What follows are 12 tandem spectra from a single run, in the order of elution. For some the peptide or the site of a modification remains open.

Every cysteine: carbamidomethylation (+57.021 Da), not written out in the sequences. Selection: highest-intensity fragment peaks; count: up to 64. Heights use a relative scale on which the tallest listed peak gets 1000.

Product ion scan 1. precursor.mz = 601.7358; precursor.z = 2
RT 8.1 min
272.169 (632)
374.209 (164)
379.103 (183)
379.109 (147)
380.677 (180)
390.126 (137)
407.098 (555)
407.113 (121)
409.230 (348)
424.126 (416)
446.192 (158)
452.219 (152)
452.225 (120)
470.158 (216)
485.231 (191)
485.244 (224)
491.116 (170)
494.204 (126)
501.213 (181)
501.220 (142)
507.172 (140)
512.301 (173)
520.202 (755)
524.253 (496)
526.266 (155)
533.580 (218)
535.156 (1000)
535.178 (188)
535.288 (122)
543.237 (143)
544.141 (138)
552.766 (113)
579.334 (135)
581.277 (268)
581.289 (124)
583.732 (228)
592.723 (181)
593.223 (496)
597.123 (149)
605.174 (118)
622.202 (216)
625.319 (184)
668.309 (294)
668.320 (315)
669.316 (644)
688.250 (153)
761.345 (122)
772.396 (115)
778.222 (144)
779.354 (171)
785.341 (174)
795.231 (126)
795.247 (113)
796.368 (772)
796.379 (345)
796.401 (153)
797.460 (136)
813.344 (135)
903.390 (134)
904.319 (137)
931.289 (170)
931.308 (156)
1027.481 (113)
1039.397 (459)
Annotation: 272.17 is y2 +PR; 409.23 is y3 +H; 524.25 is y4 +D; 581.28 is y5 +G; 668.31 is y6 +S; 796.37 is y7 +Q; 1039.40 is y8 +Y[Phospho]; 520.20 is y8(2+); 407.10 is b2 +YY[Phospho]; 535.16 is b3 +Q; 931.29 is b7; 379.10 is a2; 592.72 is precursor-H2O(2+); 593.22 is precursor-NH3(2+)
Best candidate: YY[Phospho]QSGDHPR
Chance of being right: 99%
Not ruled out: none found
Mods: phosphorylation on Y2

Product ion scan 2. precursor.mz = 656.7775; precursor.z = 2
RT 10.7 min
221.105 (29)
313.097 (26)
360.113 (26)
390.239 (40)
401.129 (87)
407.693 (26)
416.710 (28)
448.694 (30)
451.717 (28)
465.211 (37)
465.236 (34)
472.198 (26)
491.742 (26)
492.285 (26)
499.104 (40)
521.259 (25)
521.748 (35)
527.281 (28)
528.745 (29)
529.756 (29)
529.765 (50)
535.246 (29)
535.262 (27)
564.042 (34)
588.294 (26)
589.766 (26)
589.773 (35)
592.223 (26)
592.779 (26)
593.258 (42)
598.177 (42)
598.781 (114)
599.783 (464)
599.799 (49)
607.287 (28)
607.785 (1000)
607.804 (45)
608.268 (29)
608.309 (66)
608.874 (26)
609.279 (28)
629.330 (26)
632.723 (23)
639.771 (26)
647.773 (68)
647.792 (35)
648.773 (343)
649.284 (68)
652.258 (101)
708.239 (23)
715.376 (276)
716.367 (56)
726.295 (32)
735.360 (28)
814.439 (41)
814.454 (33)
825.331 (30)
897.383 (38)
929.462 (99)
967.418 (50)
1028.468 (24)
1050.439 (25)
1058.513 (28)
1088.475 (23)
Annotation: 390.24 is y4; 715.38 is y7 +STH; 814.44 is y8 +V; 929.46 is y9 +D; 465.24 is y9(2+); 1058.51 is y10 +E; 529.76 is y10(2+); 499.10 is b4; 598.18 is b5 +V; 401.13 is b4-H3PO4; 825.33 is b8-H3PO4; 448.69 is b9-H3PO4(2+); 967.42 is b10-H3PO4; 607.79 is precursor-H3PO4(2+); 647.77 is precursor-H2O(2+)
Best candidate: S[Phospho]SEDVSTHAATK
Chance of being right: 80%
Not ruled out: SS[Phospho]EDVSTHAATK (prob. 15%)

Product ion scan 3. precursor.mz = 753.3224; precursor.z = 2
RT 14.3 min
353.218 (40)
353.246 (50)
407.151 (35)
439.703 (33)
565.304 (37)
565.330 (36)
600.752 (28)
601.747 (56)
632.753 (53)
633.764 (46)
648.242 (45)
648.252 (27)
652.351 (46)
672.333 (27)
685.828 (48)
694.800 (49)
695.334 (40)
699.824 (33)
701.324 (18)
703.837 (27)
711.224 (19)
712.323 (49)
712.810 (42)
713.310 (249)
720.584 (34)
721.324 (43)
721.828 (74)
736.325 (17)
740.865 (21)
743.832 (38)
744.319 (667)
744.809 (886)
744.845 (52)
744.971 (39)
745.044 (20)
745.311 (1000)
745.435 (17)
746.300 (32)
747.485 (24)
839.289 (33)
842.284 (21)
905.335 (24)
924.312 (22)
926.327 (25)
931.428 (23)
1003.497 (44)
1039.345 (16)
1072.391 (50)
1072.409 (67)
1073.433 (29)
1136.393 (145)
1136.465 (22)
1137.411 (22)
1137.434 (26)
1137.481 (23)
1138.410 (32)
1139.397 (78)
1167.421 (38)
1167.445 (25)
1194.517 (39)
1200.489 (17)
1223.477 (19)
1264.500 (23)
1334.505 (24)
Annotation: 648.24 is y4; 924.31 is y6 +M[Oxidation]E; 1039.35 is y7 +D; 1136.39 is y8 +P; 1264.50 is y9 +K; 632.75 is y9(2+); 601.75 is b9(2+); 1072.41 is y8-CH4SO; 600.75 is y9-CH4SO(2+); 353.22 is b3-NH3; 565.30 is b5-NH3; 721.32 is precursor-CH4SO(2+); 744.32 is precursor-H2O(2+); 744.81 is precursor-NH3(2+); 721.83 is precursor-CH4SO(2+) M+1
Best candidate: QIKPDM[Oxidation]ETY[Phospho]ER
Chance of being right: 98%
Not ruled out: none found
Mods: oxidation on M6 and phosphorylation on Y9

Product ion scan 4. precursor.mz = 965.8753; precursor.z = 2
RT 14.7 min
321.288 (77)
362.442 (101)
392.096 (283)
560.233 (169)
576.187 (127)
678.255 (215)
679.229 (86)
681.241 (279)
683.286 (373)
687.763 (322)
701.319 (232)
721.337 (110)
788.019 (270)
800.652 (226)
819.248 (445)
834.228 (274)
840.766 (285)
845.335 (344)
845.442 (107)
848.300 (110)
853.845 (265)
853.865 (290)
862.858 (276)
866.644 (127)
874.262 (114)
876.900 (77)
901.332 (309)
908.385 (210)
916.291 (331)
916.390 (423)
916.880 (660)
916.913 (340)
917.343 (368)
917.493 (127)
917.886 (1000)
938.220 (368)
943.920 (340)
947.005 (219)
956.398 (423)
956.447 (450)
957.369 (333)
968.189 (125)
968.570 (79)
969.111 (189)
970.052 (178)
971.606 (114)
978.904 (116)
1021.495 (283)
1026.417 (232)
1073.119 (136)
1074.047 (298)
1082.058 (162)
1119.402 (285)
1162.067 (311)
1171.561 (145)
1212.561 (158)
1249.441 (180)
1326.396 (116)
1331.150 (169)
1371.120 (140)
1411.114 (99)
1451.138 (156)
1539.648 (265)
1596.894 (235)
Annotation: 683.29 is y5; 1539.65 is y12; 392.10 is b3 +HSS[Phospho]; 1119.40 is b9; 916.88 is precursor-H3PO4(2+); 957.37 is precursor-NH3(2+)
Best candidate: HSS[Phospho]PTEERDEPAY[Phospho]PR
Chance of being right: 45%
Not ruled out: HS[Phospho]SPTEERDEPAY[Phospho]PR (prob. 15%); none of these (prob. 40%)

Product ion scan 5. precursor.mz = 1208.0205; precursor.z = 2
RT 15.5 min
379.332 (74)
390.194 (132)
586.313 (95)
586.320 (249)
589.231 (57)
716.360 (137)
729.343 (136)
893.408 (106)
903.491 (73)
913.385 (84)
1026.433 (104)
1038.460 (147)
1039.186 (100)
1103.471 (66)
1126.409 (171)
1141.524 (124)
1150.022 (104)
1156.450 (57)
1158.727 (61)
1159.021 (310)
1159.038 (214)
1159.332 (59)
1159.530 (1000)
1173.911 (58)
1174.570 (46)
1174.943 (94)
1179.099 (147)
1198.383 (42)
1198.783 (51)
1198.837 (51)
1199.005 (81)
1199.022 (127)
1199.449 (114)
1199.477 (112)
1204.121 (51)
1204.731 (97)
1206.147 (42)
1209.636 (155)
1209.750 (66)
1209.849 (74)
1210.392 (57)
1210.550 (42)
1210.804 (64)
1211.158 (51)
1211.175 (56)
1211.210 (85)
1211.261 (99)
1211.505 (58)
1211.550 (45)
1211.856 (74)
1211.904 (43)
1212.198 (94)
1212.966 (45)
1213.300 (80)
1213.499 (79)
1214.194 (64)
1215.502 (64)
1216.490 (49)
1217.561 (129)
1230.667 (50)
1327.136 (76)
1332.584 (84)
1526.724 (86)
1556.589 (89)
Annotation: 390.19 is y3 +ENK; 586.32 is y5 +PV; 1217.56 is y11; 1332.58 is y12 +D; 1026.43 is b9; 1159.04 is precursor-H3PO4(2+); 1199.02 is precursor-H2O(2+)
Best candidate: S[Phospho]TVTGERQSGDGQESTEPVENK
Chance of being right: 45%
Not ruled out: ST[Phospho]VTGERQSGDGQESTEPVENK (prob. 5%); none of these (prob. 50%)

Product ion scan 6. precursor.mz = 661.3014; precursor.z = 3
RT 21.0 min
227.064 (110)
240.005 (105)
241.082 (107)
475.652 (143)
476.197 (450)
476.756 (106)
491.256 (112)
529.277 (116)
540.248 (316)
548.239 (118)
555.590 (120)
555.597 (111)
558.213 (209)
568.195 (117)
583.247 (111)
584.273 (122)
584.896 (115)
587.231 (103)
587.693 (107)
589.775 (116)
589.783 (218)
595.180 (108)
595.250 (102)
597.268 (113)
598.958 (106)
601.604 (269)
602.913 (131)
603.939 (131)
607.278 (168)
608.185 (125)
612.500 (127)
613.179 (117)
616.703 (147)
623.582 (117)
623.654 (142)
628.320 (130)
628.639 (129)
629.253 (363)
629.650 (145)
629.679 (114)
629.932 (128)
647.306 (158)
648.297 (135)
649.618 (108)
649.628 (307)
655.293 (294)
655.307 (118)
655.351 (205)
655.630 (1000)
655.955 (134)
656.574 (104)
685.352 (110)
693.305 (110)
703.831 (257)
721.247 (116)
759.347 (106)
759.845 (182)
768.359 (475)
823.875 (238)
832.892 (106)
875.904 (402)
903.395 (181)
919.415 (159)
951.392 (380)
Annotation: 529.28 is y4; 951.39 is y8; 476.20 is y8(2+); 540.25 is y9(2+) +K; 589.78 is y10(2+) +V; 647.31 is y11(2+) +D; 703.83 is y12(2+) +L; 768.36 is y13(2+) +E; 875.90 is y15(2+) +SQ; 584.27 is y15(3+); 919.42 is y16(2+) +S; 903.40 is b9; 491.26 is y9-H3PO4(2+); 759.35 is y13-H2O(2+); 759.85 is y13-NH3(2+); 823.88 is y14-NH3(2+); 558.21 is b6-H2O; 628.64 is precursor-H3PO4(3+); 655.29 is precursor-H2O(3+); 655.63 is precursor-NH3(3+)
Best candidate: SGSSQELDVKPSAS[Phospho]PQER
Chance of being right: 95%
Not ruled out: none found
Mods: phosphorylation on S14

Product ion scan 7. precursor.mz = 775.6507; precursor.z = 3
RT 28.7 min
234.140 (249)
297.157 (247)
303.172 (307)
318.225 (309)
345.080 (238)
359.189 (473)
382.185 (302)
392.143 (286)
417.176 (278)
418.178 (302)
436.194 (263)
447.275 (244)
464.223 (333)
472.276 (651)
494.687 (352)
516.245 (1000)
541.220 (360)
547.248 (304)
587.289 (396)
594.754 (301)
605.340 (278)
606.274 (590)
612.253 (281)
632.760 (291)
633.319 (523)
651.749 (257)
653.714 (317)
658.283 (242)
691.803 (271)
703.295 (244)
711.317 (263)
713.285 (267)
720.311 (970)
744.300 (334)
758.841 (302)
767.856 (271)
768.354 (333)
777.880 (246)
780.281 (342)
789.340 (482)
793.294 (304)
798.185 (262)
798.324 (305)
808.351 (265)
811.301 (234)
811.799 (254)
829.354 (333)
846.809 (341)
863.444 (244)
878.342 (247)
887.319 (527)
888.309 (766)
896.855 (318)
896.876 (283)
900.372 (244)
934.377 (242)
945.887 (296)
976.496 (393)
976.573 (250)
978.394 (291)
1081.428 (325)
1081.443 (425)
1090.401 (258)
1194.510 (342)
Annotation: 606.27 is y5; 887.32 is y8 +GGS[Phospho]; 494.69 is y9(2+) +T; 811.30 is y16(2+); 846.81 is y17(2+) +A; 945.89 is y19(2+) +VV; 633.32 is b6; 789.34 is y8-H3PO4; 651.75 is y13-H2O(2+); 417.18 is b4-H2O; 516.25 is b5-H2O; 811.80 is y16(2+) M+1
Best candidate: ADFTVVAGDEGSSTTGGS[Phospho]SEENK
Chance of being right: 85%
Not ruled out: ADFTVVAGDEGSSTTGGSS[Phospho]EENK (prob. 5%)
Mods: phosphorylation on S18

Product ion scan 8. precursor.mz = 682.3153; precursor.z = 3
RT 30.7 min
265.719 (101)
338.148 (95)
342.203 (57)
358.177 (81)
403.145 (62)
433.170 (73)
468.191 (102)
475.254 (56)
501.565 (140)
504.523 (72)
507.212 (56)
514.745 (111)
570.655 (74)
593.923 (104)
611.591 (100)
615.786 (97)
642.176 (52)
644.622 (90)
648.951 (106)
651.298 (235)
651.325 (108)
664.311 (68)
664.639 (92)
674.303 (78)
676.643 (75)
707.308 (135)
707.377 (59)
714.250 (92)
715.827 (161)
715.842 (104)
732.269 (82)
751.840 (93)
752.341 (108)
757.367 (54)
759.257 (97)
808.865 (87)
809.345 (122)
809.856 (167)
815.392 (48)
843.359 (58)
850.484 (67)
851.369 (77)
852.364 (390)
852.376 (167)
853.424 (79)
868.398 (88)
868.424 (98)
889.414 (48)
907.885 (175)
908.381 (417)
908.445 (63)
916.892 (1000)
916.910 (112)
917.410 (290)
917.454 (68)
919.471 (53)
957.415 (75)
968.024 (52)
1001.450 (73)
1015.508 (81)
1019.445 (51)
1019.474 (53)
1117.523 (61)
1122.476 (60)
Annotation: 615.79 is y9(2+); 651.30 is y10(2+) +A; 715.83 is y11(2+) +E; 808.87 is y13(2+) +DA; 852.36 is y14(2+) +S; 916.89 is y15(2+) +E; 644.62 is y16(3+) +V; 342.20 is b3 +LVE; 815.39 is b8; 707.31 is y11-NH3(2+); 843.36 is y14-H2O(2+); 907.89 is y15-H2O(2+); 908.38 is y15-NH3(2+); 957.42 is y16-H2O(2+); 676.64 is precursor-NH3(3+)
Best candidate: LVESDAEAEAVREVY[Phospho]ER
Chance of being right: 90%
Not ruled out: none found
Mods: phosphorylation on Y15

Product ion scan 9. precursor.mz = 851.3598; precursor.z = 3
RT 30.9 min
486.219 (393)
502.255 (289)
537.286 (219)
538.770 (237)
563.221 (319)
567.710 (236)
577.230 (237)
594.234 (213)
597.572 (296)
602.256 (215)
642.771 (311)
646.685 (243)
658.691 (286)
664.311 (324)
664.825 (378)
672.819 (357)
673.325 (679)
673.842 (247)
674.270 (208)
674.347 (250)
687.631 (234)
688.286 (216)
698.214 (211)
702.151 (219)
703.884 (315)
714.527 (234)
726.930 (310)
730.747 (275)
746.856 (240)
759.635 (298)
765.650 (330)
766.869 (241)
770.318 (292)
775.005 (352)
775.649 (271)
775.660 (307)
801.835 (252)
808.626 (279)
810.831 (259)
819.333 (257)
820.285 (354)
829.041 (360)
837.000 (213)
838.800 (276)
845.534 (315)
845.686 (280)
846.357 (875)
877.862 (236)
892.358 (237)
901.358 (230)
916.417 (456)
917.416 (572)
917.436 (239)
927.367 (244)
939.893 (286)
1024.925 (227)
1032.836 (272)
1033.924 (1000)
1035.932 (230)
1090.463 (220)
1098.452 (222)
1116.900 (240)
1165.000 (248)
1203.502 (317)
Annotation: 537.29 is y4; 916.42 is y7 +YTD; 1090.46 is y9 +SS; 1033.92 is y16(2+); 486.22 is b4; 927.37 is b7 +PTY[Phospho]; 688.29 is b10(2+) +RYE; 1024.93 is y16-H2O(2+); 845.69 is precursor-NH3(3+)
Best candidate: DLEQPTY[Phospho]RYESSSYTDQFSR
Chance of being right: 45%
Not ruled out: DLEQPTYRY[Phospho]ESSSYTDQFSR (prob. 30%); none of these (prob. 25%)

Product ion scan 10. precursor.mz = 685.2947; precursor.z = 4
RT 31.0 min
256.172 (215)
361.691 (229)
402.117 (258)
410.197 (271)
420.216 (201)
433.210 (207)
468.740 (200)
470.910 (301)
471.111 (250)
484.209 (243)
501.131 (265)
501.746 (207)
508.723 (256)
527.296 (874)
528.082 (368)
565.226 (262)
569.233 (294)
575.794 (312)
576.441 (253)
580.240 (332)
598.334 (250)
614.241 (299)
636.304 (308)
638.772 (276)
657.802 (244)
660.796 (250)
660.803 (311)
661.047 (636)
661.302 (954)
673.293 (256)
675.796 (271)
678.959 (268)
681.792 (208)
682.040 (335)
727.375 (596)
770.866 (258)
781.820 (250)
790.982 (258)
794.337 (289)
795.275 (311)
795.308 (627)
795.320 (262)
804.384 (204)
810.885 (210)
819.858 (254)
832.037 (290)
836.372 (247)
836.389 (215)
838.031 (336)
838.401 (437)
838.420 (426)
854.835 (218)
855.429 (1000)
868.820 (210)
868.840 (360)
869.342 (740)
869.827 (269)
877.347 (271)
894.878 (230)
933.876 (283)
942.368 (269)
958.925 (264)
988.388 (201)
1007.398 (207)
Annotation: 527.30 is y5; 598.33 is y6 +A; 727.38 is y7 +E; 855.43 is y8 +Q; 501.75 is y9(2+) +F; 795.32 is y14(2+); 256.17 is b2 +RV; 795.31 is b14(2+); 868.84 is b15(2+) +F; 942.37 is b16(2+) +F; 838.40 is y8-NH3; 638.77 is b12-NH3(2+); 681.79 is b13-H3PO4(2+); 819.86 is b15-H3PO4(2+); 933.88 is b16-NH3(2+); 660.80 is precursor-H3PO4(4+); 869.34 is b15(2+) M+1
Best candidate: RVNSNGKES[Phospho]PGSS[Phospho]EFFQEAVSHGK
Chance of being right: 40%
Not ruled out: RVNSNGKES[Phospho]PGS[Phospho]SEFFQEAVSHGK (prob. 30%); RVNS[Phospho]NGKES[Phospho]PGSSEFFQEAVSHGK (prob. 15%); none of these (prob. 15%)

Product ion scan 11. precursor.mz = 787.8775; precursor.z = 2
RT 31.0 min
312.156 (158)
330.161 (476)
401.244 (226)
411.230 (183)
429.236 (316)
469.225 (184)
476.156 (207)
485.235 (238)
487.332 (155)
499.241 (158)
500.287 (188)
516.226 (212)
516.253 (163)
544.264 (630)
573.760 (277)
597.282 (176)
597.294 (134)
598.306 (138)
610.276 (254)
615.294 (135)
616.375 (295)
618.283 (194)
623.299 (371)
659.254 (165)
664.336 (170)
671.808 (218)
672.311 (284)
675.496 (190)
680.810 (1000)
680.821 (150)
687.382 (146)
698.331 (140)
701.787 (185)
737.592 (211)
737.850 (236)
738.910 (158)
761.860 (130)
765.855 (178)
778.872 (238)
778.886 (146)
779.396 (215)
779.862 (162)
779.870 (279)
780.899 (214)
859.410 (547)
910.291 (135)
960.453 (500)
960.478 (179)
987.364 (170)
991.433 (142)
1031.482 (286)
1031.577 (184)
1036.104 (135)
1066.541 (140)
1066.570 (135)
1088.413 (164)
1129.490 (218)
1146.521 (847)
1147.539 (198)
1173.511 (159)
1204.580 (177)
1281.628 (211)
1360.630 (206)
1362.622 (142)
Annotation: 487.33 is y4; 616.38 is y5 +E; 859.41 is y6 +Y[Phospho]; 960.45 is y7 +T; 1031.48 is y8 +A; 516.25 is y8(2+); 1146.52 is y9 +D; 573.76 is y9(2+); 623.30 is y10(2+) +V; 1360.63 is y11 +D; 680.81 is y11(2+); 330.16 is b3 +TLD; 429.24 is b4 +V; 544.26 is b5 +D; 615.29 is b6 +A; 1088.41 is b9 +TY[Phospho]E; 1129.49 is y9-NH3; 671.81 is y11-H2O(2+); 672.31 is y11-NH3(2+); 312.16 is b3-H2O; 411.23 is b4-H2O; 597.28 is b6-H2O; 698.33 is b7-H2O; 778.87 is precursor-H2O(2+)
Best candidate: TLDVDATY[Phospho]EIAKR
Chance of being right: 99%
Not ruled out: none found
Mods: phosphorylation on Y8

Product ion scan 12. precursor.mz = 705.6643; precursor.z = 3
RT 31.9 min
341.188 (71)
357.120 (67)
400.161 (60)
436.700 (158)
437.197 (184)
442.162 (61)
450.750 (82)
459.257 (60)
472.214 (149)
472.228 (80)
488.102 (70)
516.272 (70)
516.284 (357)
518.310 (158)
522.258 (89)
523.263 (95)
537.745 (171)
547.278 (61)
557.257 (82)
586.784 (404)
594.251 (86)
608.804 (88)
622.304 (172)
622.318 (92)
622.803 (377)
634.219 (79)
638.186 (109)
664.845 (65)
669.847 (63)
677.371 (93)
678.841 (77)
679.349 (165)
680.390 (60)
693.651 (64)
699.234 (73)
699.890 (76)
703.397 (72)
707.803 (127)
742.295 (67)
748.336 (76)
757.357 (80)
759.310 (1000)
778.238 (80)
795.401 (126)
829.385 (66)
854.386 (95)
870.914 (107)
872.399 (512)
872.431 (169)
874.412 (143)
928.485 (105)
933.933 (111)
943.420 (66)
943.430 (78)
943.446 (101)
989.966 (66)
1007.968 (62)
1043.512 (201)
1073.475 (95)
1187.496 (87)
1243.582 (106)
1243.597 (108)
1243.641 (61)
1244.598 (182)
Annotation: 459.26 is y4; 516.27 is y5 +G; 759.31 is y6 +Y[Phospho]; 872.40 is y7 +I; 436.70 is y7(2+); 943.43 is y8 +A; 472.21 is y8(2+); 1187.50 is y10 +DE; 594.25 is y10(2+); 933.93 is y16(2+); 518.31 is b4; 928.49 is b8; 1043.51 is b9 +D; 522.26 is b9(2+); 586.78 is b10(2+) +E; 1243.60 is b11 +A; 622.30 is b11(2+); 678.84 is b12(2+) +I; 742.30 is y6-NH3; 854.39 is y7-H2O; 669.85 is b12-H2O(2+); 357.12 is internal IY[Phospho]
Best candidate: TFLRPSPEDEAIY[Phospho]GPNTK
Chance of being right: 99%
Not ruled out: none found
Mods: phosphorylation on Y13

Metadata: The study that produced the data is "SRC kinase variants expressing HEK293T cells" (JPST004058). Organism of origin: Homo sapiens. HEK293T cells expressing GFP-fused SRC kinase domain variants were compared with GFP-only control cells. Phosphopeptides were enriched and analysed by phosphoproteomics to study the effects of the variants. The enzyme used for digestion was trypsin.